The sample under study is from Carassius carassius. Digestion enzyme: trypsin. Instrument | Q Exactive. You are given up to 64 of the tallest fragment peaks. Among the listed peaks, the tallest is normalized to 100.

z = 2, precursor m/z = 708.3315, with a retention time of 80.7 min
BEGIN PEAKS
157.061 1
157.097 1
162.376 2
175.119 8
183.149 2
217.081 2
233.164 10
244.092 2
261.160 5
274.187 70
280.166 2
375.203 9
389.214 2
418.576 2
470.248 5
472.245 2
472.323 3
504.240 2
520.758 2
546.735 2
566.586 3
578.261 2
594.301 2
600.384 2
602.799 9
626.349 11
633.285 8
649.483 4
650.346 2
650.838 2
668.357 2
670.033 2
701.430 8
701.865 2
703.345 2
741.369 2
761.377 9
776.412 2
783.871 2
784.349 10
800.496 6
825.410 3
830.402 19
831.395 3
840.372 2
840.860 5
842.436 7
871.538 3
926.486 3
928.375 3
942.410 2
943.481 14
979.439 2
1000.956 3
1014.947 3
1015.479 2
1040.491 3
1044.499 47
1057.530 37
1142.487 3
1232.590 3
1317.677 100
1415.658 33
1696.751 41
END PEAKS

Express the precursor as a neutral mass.
Using (m/z − 1.00728) × 2, the mass is 1414.648 Da.

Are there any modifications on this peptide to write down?
Yes, it has phosphorylation on S5.

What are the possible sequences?
LFNLS[Phospho]KEDDVR
Match confidence: very high, 99%

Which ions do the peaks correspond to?
175.119 y1, 233.164 a2, 261.160 b2, 274.187 y2, 375.203 b3, 389.214 y3, 472.245 y8-H3PO4 2+, 504.240 y4, 578.261 y9 2+, 602.799 y10-H3PO4 2+, 633.285 y5, 761.377 y6, 830.402 y7-H3PO4, 928.375 y7, 943.481 y8-H3PO4, 1044.499 b9-H3PO4, 1057.530 y9-H3PO4, 1142.487 b9, 1415.658 precursor

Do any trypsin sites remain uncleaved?
1; cleavage was missed after K6.